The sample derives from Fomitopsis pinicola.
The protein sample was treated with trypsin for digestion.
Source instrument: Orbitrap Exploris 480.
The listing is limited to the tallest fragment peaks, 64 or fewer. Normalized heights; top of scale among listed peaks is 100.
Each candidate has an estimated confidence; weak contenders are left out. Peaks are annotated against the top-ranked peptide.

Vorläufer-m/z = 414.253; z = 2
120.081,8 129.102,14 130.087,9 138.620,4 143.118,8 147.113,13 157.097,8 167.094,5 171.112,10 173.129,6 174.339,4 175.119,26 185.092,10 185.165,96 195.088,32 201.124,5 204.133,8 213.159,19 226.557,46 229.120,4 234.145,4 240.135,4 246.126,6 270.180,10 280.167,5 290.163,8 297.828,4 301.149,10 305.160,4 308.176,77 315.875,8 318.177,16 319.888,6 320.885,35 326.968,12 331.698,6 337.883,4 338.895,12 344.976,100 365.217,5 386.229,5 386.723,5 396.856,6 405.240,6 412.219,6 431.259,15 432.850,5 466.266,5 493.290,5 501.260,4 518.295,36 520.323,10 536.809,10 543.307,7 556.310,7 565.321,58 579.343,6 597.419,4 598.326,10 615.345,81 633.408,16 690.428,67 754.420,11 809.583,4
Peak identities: 147.113 is y1 +K, 204.133 is y2 +G, 318.177 is y3 +N, 431.259 is y4 +L, 518.295 is y5 +S, 615.345 is y6 +P, 308.176 is y6(2+), 213.159 is b2 +VI, 129.102 is y1-18, 130.087 is y1-17, 301.149 is y3-17, 185.165 is a2, 412.219 is internal-PSLN
Proposed sequence: VIPSLNGK, probability 99%
Modified residues: none
Molecular formula: C37H66N10O11
Calculated monoisotopic mass: 826.4913 Da
Intensity explained: 38%
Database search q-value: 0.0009
Measured neutral mass: 826.491 Da
Residues the ladder does not order: V1-I2